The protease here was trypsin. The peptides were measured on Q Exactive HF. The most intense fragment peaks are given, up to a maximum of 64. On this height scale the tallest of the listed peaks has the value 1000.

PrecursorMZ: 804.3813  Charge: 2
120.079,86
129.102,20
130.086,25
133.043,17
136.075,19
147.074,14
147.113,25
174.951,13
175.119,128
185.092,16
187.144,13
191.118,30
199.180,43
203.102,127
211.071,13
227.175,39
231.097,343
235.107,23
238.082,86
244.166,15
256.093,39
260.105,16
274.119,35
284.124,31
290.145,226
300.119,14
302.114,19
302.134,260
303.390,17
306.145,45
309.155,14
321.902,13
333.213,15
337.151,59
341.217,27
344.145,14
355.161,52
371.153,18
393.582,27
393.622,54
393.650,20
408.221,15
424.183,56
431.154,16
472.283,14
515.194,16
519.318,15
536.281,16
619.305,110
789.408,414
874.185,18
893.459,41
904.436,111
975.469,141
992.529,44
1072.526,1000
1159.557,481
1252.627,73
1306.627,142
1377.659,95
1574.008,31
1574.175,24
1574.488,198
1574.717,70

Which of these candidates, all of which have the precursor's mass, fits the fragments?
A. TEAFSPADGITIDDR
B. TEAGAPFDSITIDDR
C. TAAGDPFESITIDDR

A
Matched ions (b and y): 12 for A, 7 for B and 3 for C.

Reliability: firm, 99%
What each peak is:
- 120.079: Imm-F
- 175.119: y_1
- 185.092: internal-SP
- 203.102: a_2
- 231.097: b_2
- 235.107: internal-FS
- 284.124: b_3-H2O
- 290.145: y_2
- 302.134: b_3
- 306.145: internal-AFS
- 344.145: internal-IDD
- 371.153: internal-SPAD
- 619.305: y_5
- 789.408: y_7
- 904.436: y_8
- 975.469: y_9
- 1072.526: y_10
- 1159.557: y_11
- 1306.627: y_12
- 1377.659: y_13